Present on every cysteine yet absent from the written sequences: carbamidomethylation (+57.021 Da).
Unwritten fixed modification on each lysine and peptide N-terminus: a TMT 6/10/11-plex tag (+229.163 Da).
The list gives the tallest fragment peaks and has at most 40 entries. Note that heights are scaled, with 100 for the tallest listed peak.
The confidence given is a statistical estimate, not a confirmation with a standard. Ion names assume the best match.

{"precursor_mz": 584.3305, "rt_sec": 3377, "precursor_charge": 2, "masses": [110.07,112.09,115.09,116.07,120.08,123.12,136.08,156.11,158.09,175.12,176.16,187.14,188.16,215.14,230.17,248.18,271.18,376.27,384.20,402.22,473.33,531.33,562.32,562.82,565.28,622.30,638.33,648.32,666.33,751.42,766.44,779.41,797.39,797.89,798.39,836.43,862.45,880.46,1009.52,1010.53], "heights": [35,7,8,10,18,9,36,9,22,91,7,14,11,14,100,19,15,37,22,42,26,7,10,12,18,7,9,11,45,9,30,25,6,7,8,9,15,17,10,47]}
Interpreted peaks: y1 175.12, b5 779.41, b6 880.46, y1-17 158.09, y2-17 271.18, b6-18 862.45, a5 751.42, immonium R-17 112.09, immonium Y 136.08, tag ion 230.17
ID: DTGLYTLR
Assignment confidence: 85%
Other possibilities: n/a
Modifications: only the fixed ones
Monoisotopic mass: 1166.6498 Da
Explained intensity: 39%
Bonds covered: 3 of 7
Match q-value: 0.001
Neutral mass: 1166.646 Da

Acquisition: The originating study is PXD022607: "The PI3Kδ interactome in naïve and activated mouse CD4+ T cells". The material is from Mus musculus. Sample conditions: material: CD4+ T cell blasts; extract: streptavidin affinity purification; mixed: p110δ-AviTag vs control pull-down, unstimulated vs TCR-stimulated. Proteolytic enzyme: trypsin. The fragmentation method was HCD, and the measurements were made on Q Exactive Plus.